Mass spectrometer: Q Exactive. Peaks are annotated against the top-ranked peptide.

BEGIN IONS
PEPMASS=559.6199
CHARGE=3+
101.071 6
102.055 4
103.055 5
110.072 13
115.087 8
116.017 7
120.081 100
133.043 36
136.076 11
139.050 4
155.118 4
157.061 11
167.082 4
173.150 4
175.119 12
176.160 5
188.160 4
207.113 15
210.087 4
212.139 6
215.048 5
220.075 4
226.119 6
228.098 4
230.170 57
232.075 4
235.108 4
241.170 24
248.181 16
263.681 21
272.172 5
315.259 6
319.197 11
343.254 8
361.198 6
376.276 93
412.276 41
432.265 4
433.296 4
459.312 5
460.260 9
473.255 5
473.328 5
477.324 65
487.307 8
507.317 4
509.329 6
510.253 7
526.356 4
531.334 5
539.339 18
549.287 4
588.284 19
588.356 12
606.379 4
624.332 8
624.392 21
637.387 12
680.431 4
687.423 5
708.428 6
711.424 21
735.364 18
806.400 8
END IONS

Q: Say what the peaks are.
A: y1 +K[+229.1629] (376.276) | y2 +T (477.324) | y3 +F (624.392) | y4 +S (711.424) | b1 +[+229.1629]-L (343.254) | b2 +S[+79.9663] (510.253) | b4 +PQ (735.364) | b5 +A (806.400) | y2-H2O (459.312) | y3-H2O (606.379) | b2-H3PO4 (412.276) | b3-H3PO4 (509.329) | b4-H3PO4 (637.387) | b5-H3PO4 (708.428) | a1 (315.259) | int(SF-CO) (207.113) | int(PQ) (226.119) | int(AC[+57.0215]) (232.075) | int(SF) (235.108) | immonium Q (101.071) | immonium F (120.081) | immonium C(cam) (133.043) | tag ion (230.170)

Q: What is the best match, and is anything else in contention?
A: [+229.1629]-LS[+79.9663]PQAC[+57.0215]SFTK[+229.1629] [confident]